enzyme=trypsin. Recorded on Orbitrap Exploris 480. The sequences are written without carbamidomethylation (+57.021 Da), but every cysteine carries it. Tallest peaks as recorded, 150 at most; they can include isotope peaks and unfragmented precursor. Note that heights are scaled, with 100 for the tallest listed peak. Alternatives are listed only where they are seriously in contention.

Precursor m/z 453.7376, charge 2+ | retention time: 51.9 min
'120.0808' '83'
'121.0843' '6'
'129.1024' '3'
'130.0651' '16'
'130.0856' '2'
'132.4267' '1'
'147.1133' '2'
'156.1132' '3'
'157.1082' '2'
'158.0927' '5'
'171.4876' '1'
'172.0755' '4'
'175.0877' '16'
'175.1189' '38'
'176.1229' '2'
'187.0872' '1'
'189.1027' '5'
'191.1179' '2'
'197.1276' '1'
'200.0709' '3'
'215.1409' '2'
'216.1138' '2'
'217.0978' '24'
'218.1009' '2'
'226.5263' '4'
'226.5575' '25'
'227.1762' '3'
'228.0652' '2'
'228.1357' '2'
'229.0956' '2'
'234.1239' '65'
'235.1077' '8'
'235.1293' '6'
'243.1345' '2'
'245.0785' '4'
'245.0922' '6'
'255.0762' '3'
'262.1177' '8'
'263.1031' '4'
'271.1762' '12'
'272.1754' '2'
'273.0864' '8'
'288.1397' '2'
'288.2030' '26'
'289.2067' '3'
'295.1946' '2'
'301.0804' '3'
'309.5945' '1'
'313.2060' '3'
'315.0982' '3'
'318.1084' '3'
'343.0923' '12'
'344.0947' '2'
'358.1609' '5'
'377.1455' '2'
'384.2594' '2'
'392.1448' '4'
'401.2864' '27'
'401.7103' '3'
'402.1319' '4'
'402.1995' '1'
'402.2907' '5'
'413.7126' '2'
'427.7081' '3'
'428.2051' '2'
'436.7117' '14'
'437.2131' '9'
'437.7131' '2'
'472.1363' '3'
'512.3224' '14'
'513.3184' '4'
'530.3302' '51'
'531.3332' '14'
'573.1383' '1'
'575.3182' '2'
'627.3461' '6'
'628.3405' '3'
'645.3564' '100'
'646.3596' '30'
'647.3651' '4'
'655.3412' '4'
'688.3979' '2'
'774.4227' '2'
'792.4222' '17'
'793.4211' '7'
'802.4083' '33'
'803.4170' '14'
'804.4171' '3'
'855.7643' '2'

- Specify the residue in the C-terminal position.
  Arginine, R.

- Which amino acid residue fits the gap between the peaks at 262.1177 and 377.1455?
  Between the peaks lies a gap of 115.0278, matching aspartate (D), for which the residue mass is 115.0269.

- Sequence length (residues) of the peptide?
  The peptide is 7 residues long.

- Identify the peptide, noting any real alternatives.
  NFDEILR
Certainty: almost certain
Competing matches: -

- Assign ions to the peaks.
  y1 = 175.1189, y2 = 288.2030, y3 = 401.2864, y4 = 530.3302, y5 = 645.3564, y6 = 792.4222, b2 = 262.1177, b3 = 377.1455, y1-H2O = 157.1082, y1-NH3 = 158.0927, y2-NH3 = 271.1762, y3-NH3 = 384.2594, y4-H2O = 512.3224, y5-H2O = 627.3461, b2-NH3 = 245.0922, a2 = 234.1239, EI-CO internal = 215.1409, IL internal = 227.1762, FD-CO internal = 235.1077, EI internal = 243.1345, DE internal = 245.0785, FD internal = 263.1031, DEI internal = 358.1609, FDE internal = 392.1448, F immonium = 120.0808, F immonium isotope = 121.0843, y1 isotope = 176.1229, a2 isotope = 235.1293, y2 isotope = 289.2067, y4 isotope = 531.3332, y5 isotope = 646.3596, y5 2nd isotope = 647.3651, y6 isotope = 793.4211

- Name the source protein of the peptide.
  1-Cys peroxiredoxin (DAEQUDRAFT_720771, A0A165U965, Daedalea quercina), residues 160 to 166; it is shared, with other genes numbering 1.

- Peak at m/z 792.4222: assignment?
  Assignment for m/z 792.4222: y6, i.e. the last 6 residues (FDEILR), charge 1+.

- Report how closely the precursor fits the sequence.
  The deviation from the calculated m/z of 453.7376 is 0.0 ppm.